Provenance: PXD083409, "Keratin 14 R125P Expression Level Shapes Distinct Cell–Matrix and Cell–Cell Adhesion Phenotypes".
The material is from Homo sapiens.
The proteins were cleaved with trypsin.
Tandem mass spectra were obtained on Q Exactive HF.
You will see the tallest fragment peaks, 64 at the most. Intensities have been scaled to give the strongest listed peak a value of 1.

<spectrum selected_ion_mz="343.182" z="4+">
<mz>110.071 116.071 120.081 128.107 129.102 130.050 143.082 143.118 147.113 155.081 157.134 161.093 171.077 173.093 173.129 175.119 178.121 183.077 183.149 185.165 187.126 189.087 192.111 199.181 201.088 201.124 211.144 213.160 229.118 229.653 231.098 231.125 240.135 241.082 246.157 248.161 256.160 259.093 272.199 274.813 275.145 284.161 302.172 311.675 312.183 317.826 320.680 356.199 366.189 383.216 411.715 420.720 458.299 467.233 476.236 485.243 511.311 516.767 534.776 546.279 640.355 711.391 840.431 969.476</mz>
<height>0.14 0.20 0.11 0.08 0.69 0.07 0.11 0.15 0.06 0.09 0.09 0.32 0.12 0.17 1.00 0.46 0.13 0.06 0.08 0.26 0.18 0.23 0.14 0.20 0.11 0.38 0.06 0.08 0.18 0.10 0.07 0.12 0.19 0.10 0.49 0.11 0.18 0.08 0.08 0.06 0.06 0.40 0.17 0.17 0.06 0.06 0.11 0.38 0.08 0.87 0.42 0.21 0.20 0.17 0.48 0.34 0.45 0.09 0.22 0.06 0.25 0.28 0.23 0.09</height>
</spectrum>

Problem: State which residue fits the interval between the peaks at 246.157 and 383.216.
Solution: The residue matching the gap of 137.059 is histidine (H), residue mass 137.059.

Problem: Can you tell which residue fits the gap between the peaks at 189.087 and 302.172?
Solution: The two peaks differ by 113.085; this matches leucine or isoleucine (L/I), residue mass 113.084.

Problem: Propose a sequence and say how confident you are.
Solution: TSLVEEAEKHAR - 0.99

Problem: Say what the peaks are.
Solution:
175.119	y1 +R
246.157	y2 +A
383.216	y3 +H
192.111	y3(2+)
511.311	y4 +K
256.160	y4(2+)
640.355	y5 +E
320.680	y5(2+)
711.391	y6 +A
356.199	y6(2+)
840.431	y7 +E
420.720	y7(2+)
969.476	y8 +E
485.243	y8(2+)
534.776	y9(2+) +V
189.087	b2 +TS
302.172	b3 +L
366.189	y3-NH3
311.675	y5-H2O(2+)
411.715	y7-H2O(2+)
476.236	y8-H2O(2+)
171.077	b2-H2O
284.161	b3-H2O
161.093	a2
173.093	int. EA-CO
173.129	int. SL-CO
183.077	int. EA-H2O
185.165	int. LV-CO
201.088	int. EA
201.124	int. SL
213.160	int. LV
229.118	int. VE
231.098	int. EE-CO
241.082	int. EE-H2O
259.093	int. EE
110.071	imm H

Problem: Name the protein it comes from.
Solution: Laminin subunit alpha-3 (LAMA3, Q16787), residues 2136 to 2147.

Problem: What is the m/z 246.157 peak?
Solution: The signal at m/z 246.157 is annotated y2: the last 2 residues (AR), charge 1+.

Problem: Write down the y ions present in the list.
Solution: y1, y2, y3, y4, y5, y6, y7, y8 and y9.

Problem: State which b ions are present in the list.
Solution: b2 and b3.